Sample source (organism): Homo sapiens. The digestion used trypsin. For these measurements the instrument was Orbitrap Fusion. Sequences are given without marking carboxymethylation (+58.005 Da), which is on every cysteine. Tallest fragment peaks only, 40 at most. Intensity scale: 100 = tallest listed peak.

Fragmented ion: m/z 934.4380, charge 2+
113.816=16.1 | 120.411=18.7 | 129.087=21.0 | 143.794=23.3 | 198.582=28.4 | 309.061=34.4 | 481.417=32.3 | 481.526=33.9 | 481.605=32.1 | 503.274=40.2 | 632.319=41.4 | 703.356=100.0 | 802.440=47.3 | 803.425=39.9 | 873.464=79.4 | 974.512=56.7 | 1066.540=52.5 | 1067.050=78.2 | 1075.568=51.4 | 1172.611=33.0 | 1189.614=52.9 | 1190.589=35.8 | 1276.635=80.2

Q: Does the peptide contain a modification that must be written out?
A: Yes, modified as follows: oxidation on M4.

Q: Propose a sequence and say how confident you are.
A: AVCM[Oxidation]LSNTTAVAEAWAR
ID confidence: 99%

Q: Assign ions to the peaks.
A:
ion	m/z
y4	503.274
y5	632.319
y6	703.356
y8	873.464
y9	974.512
y10	1075.568
y11	1189.614
y12	1276.635
CM[Oxidation] internal	309.061

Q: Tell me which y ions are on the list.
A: y4, y5, y6, y8, y9, y10, y11 and y12.

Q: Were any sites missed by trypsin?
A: No site was missed.

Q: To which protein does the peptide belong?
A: Tubulin alpha-1C chain (TUBA1C, Q9BQE3), residues 374 to 390.